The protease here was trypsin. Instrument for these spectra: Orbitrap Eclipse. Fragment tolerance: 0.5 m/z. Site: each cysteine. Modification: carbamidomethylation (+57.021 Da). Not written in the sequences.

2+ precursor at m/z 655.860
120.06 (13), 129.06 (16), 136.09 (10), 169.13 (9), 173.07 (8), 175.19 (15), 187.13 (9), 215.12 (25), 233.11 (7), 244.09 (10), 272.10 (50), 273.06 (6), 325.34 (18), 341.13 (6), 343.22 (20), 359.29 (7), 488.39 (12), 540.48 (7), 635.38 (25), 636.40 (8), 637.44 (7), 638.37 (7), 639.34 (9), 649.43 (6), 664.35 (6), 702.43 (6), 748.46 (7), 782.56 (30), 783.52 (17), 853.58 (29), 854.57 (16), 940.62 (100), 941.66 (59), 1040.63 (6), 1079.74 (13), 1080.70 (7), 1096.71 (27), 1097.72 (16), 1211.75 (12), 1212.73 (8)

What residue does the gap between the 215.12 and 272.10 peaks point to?
That is a gap of 56.98, so it matches glycine (G) (residue mass 57.02).

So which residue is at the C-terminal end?
That is arginine (R).

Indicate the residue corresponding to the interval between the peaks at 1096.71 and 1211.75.
The gap is 115.04, which matches aspartate (D), residue mass 115.03.

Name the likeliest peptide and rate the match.
VDGVSAFFSLLR (99%)

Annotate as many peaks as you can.
- 120.06: immonium F
- 175.19: y1
- 187.13: a2
- 215.12: b2
- 244.09: a3
- 272.10: b3
- 343.22: a4
- 488.39: y4
- 635.38: y5
- 636.40: y5 13C
- 782.56: y6
- 783.52: y6 13C
- 853.58: y7
- 854.57: y7 13C
- 940.62: y8
- 941.66: y8 13C
- 1079.74: y10-NH3
- 1080.70: y10-NH3 13C
- 1096.71: y10
- 1097.72: y10 13C
- 1211.75: y11
- 1212.73: y11 13C

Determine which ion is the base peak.
The peak at m/z 940.62 is the ion y8, which here means the last 8 residues (SAFFSLLR), charge 1+.

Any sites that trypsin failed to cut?
Zero.

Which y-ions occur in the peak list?
y1, y4, y5, y6, y7, y8, y10 and y11.

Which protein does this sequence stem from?
NUP210 Ig-like domain-containing protein (TGME49_297745, S8GJZ6), residues 2933 to 2944.